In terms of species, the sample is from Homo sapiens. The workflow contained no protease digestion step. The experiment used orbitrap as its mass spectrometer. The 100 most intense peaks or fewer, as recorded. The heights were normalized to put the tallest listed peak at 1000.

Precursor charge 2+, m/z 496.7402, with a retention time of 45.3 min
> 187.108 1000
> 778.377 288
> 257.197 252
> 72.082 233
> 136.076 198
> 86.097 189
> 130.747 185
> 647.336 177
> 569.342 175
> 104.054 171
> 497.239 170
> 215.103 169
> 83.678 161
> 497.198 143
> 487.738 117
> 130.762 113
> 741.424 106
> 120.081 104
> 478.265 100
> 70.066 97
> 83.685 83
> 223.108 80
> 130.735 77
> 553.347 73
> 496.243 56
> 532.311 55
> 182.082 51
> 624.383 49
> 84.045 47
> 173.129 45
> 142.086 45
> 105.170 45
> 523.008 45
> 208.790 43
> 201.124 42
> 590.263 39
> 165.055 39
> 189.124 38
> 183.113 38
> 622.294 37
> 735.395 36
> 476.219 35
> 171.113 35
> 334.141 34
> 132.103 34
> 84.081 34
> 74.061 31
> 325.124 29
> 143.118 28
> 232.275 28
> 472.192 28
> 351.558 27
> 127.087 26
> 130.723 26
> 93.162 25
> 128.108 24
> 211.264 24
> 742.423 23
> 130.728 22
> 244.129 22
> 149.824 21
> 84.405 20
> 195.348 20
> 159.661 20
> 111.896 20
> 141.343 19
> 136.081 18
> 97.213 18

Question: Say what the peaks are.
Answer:
132.103: y1 +L
189.124: y2 +G
532.311: y5 +KTN
647.336: y6 +D
778.377: y7 +M
215.103: b2 +DV
171.113: y2-18
187.108: a2
487.738: parent-18^2+
244.129: internal DK
476.219: internal MDKT
72.082: imm. V
74.061: imm. T
84.081: imm. K-17
86.097: imm. L/I
104.054: imm. M

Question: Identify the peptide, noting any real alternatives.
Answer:
1) DVMDKTNGL: 0.99

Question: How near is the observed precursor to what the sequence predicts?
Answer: The m/z calculates to 496.7395, so the error is +1.4 ppm.

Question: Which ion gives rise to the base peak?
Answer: m/z 187.108 is assigned as a2, that is, the first 2 residues (DV), charge 1+, minus CO.